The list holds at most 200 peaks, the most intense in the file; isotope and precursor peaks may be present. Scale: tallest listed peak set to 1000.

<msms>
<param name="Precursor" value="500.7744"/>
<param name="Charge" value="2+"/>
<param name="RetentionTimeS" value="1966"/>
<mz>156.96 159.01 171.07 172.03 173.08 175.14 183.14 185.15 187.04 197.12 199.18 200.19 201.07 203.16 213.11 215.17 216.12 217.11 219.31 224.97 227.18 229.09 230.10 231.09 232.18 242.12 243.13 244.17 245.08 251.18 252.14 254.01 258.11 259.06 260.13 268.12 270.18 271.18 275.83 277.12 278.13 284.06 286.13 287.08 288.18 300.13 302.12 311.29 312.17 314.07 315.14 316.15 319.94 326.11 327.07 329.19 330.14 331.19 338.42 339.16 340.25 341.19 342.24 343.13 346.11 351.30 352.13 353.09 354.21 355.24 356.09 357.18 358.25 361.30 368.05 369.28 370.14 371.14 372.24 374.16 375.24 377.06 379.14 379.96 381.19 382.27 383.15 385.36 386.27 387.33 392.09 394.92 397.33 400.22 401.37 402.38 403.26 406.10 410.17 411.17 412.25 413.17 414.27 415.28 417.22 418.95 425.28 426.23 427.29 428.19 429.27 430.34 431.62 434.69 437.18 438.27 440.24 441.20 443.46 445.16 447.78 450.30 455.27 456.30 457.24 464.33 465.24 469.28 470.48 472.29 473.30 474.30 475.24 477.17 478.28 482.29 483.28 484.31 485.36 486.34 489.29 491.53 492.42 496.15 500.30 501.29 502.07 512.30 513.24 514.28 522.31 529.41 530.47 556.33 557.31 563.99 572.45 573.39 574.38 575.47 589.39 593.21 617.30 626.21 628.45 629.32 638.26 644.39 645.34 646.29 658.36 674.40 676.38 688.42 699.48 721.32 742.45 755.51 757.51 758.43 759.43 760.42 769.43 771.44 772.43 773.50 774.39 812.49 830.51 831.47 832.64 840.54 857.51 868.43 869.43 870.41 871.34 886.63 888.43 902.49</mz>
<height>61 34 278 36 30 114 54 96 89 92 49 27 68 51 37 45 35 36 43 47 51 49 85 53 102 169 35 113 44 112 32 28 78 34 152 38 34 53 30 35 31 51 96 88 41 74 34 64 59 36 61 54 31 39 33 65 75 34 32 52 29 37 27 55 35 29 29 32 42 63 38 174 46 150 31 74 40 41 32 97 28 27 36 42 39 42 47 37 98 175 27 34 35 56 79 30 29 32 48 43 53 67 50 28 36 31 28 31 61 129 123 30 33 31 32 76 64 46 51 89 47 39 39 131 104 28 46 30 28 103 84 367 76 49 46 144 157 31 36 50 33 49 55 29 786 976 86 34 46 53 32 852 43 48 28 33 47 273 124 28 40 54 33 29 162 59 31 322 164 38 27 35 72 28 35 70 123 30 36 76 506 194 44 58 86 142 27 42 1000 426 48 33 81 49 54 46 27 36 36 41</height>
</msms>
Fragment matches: 830.51 [y8], 759.43 [y7], 831.47 [y8 13C], 474.30 [y4], 644.39 [y6], 171.07 [b2], 573.39 [y5], 760.42 [y7 13C], 357.18 [b4], 242.12 [b3], 645.34 [y6 13C], 361.30 [y3], 456.30 [y4-H2O], 428.19 [b5], 574.38 [y5 13C], 175.14 [y1], 472.29 [y9 2+], 232.18 [y2], 475.24 [y4 13C], 339.16 [b4-H2O], 358.25 [b4 13C], 769.43 [b8]
Top candidate: GIADAVLEGR
Reliability: secure
Mass error: -0.7 ppm
Matched intensity: 30%
Measured neutral mass: 999.534 Da
Stretches of unproven order: none

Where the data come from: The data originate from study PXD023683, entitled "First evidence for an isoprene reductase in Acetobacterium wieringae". Sample details: organism: enrichment culture (Acetobacterium wieringae and Comamonas sp.); material: cells; medium: H2/bicarbonate minimal medium; treatment: isoprene; time: 10 days. Proteins were subjected to digestion with trypsin. The instrument in this experiment was Orbitrap Fusion Lumos; ions were fragmented by HCD. Fragment masses are of low resolution, good to about 0.5 m/z.